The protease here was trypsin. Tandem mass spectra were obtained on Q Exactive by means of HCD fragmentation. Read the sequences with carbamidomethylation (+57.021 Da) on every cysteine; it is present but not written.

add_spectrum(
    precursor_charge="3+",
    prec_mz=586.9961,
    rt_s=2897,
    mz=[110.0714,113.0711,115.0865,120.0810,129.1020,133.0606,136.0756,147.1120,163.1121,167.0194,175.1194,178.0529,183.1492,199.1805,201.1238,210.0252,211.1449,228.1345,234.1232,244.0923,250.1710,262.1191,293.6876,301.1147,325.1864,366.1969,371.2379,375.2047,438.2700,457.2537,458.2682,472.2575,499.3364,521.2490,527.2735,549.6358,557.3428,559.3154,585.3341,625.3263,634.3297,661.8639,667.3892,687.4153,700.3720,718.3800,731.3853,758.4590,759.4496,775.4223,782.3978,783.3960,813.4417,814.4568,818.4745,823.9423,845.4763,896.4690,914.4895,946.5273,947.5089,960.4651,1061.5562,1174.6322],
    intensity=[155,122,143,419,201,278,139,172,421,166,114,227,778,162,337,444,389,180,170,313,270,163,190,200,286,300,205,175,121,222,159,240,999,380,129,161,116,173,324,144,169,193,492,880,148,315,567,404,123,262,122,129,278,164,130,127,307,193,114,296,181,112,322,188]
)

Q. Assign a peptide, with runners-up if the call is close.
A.
* LPINFLDTSATSPVRK (99%)

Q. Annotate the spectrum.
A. y1 +K at 147.1120 | y4 +PVR at 499.3364 | y4++ at 250.1710 | y5++ +S at 293.6876 | y6 +T at 687.4153 | y7 +A at 758.4590 | y8 +S at 845.4763 | y9 +T at 946.5273 | y10 +D at 1061.5562 | y11 +L at 1174.6322 | y13++ +NF at 718.3800 | b2 +LP at 211.1449 | b4 +IN at 438.2700 | b5 +F at 585.3341 | b7 +LD at 813.4417 | b8 +T at 914.4895 | y1-H2O at 129.1020 | y15-H2O++ at 814.4568 | a2 at 183.1492 | a5 at 557.3428 | int IN at 228.1345 | int NF-CO at 234.1232 | int NF at 262.1191 | int PIN at 325.1864 | int INF at 375.2047 | int PINF at 472.2575 | immonium F at 120.0810

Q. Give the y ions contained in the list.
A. y1, y4, y5, y6, y7, y8, y9, y10, y11 and y13.

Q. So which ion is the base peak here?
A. m/z 499.3364 corresponds to y4, i.e. the last 4 residues (PVRK), charge 1+.